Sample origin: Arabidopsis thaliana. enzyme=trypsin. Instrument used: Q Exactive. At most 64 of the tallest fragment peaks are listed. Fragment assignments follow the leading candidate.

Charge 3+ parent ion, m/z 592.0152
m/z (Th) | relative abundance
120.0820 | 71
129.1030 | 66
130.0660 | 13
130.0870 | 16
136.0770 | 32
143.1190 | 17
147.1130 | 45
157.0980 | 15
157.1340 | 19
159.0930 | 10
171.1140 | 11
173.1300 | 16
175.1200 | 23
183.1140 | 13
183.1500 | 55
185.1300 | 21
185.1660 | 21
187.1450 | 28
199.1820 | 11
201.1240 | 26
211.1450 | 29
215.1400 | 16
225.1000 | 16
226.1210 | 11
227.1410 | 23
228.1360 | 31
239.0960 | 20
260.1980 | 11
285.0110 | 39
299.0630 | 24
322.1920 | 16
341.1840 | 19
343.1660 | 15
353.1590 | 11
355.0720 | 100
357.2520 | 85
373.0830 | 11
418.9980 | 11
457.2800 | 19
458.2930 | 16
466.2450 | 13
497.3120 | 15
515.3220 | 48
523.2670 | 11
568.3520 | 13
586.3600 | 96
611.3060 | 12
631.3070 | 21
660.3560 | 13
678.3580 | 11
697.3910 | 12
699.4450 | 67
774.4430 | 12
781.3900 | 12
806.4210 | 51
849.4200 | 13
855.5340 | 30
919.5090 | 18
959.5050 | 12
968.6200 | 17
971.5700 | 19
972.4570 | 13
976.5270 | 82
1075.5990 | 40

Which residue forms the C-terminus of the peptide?
Lysine, symbol K.

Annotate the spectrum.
[(129.1030, "y1-H2O"), (130.0870, "y1-NH3"), (143.1190, "LG-CO internal"), (147.1130, "y1"), (157.0980, "GV internal"), (157.1340, "LA-CO internal"), (171.1140, "LG internal"), (173.1300, "LS-CO internal"), (183.1140, "LS-H2O internal"), (183.1500, "PI-CO internal"), (185.1300, "LA internal"), (201.1240, "LS internal"), (211.1450, "PI internal"), (225.1000, "SH internal"), (227.1410, "b2"), (228.1360, "LN internal"), (260.1980, "y2"), (341.1840, "b3"), (353.1590, "SHQ internal"), (357.2520, "y3"), (466.2450, "LSHQ internal"), (497.3120, "y5-H2O"), (515.3220, "y5"), (568.3520, "y6-H2O"), (586.3600, "y6"), (660.3560, "b6-H2O"), (678.3580, "b6"), (699.4450, "y7"), (806.4210, "b7"), (855.5340, "y9"), (919.5090, "b8"), (959.5050, "b9-NH3"), (968.6200, "y10"), (976.5270, "b9"), (1075.5990, "b10")]

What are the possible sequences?
  [Acetyl]-ALNLSHQLGVLAGTPIK [confident]

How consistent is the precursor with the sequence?
Using the theoretical m/z of 592.0122, one obtains an error of +5.0 ppm.

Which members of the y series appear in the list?
y1, y2, y3, y5, y6, y7, y9 and y10.

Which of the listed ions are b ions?
b2, b3, b6, b7, b8, b9 and b10.